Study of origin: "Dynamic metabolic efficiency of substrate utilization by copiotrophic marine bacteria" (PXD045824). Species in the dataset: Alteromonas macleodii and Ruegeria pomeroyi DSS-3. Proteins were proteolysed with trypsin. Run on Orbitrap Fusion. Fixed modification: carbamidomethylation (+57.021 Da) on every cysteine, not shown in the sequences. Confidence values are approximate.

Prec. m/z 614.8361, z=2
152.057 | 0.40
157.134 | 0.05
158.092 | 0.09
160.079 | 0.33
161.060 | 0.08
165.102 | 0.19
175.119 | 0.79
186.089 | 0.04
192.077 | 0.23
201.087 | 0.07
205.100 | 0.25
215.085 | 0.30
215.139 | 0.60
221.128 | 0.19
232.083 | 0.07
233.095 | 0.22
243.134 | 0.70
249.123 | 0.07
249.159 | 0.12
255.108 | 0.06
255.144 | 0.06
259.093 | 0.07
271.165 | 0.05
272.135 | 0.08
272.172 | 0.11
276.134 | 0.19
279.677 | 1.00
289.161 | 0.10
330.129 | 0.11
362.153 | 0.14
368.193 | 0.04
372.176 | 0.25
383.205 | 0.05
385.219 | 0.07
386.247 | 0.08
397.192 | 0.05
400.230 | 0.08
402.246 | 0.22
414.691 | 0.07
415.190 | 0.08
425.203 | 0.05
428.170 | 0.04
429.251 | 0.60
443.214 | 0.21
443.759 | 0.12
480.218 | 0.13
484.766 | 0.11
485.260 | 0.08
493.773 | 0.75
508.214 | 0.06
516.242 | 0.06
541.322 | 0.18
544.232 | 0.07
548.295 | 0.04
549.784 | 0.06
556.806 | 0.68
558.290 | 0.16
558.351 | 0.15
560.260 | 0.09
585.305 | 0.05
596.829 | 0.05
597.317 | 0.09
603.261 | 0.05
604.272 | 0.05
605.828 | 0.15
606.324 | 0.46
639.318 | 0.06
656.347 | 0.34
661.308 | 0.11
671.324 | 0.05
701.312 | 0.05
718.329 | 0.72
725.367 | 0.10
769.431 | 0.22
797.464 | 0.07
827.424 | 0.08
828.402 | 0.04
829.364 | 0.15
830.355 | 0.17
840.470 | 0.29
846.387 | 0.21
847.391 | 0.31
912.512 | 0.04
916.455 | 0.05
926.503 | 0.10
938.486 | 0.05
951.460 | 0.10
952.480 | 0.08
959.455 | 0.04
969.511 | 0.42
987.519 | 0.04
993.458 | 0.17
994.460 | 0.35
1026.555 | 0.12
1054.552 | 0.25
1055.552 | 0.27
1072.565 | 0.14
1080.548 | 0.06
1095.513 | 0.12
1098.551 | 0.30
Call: IEEAIDRLNR
Reliability: 0.99
Modifications: none
Formula: C51H89N17O18
Explained intensity: 47%
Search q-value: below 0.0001
Species: Ruegeria pomeroyi
Neutral mass: 1227.658 Da
Order not shown by the fragments: I5-D6
Fragment assignments:
- 175.119: y1
- 289.161: y2
- 402.246: y3
- 558.351: y4
- 429.251: y7++
- 493.773: y8++
- 558.290: y9++
- 243.134: b2
- 372.176: b3
- 443.214: b4
- 671.324: b6
- 827.424: b7
- 1054.552: b9
- 158.092: y1-NH3
- 272.135: y2-NH3
- 385.219: y3-NH3
- 541.322: y4-NH3
- 656.347: y5-NH3
- 769.431: y6-NH3
- 840.470: y7-NH3
- 969.511: y8-NH3
- 484.766: y8-H2O++
- 485.260: y8-NH3++
- 1098.551: y9-NH3
- 549.784: y9-NH3++
- 425.203: b4-H2O
- 215.139: a2
- 1026.555: a9
- 605.828: precursor-H2O++
- 606.324: precursor-NH3++
- 201.087: int EA
- 259.093: int EE
- 330.129: int EEA
- 1055.552: b9 13C
Apparently also in the isolation window: MTFQGTCQRP (2+, m/z 613.28): b2 233.095, y2 272.172, y3 400.230, y4 560.260, y5 661.308, y6 718.329, y7 846.387, y8 993.458